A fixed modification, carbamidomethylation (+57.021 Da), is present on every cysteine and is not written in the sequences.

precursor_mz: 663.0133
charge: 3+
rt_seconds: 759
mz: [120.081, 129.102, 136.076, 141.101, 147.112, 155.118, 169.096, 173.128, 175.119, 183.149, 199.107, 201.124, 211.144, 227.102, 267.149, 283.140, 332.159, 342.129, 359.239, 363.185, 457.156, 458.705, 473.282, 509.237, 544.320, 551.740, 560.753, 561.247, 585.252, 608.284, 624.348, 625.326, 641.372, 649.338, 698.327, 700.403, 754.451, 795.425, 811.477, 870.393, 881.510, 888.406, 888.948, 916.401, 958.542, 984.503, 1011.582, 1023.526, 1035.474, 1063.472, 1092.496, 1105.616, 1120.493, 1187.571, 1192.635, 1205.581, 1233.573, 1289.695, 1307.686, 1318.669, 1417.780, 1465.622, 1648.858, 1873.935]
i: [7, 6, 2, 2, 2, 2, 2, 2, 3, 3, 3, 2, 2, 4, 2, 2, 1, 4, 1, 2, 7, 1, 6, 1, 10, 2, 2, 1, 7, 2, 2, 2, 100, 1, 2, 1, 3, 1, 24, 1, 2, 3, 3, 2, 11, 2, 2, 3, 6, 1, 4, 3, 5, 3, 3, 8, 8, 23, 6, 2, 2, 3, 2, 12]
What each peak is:
y1 +R: 175.119
y3 +IA: 359.239
y4 +N: 473.282
y5 +A: 544.320
y6 +P: 641.372
y7 +L: 754.451
y8 +G: 811.477
y9 +F: 958.542
y10 +F: 1105.616
y11 +S: 1192.635
y12 +P: 1289.695
y13 +K: 1417.780
y16++ +EDD: 888.948
y17 +P: 1873.935
b2 +IP: 211.144
b6: 698.327
b11: 1233.573
y6-NH3: 624.348
b11-H2O++: 608.284
a2: 183.149
a11: 1205.581
PA-CO internal: 141.101
PA internal: 169.096
PE-CO internal: 199.107
PE internal: 227.102
PAN internal: 283.140
PSF internal: 332.159
PED internal: 342.129
PEDD internal: 457.156
PEDDK internal: 585.252
immonium F: 120.081
Suggested sequence: IPEDDKPSFFGLPANIAR (prob. 50%); alternatively LPEDDKPSFFGLPANIAR (prob. 50%)
I/L variants: identical fragment masses.

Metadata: Proteolytic enzyme: trypsin. Spectra were acquired on Orbitrap Fusion Lumos.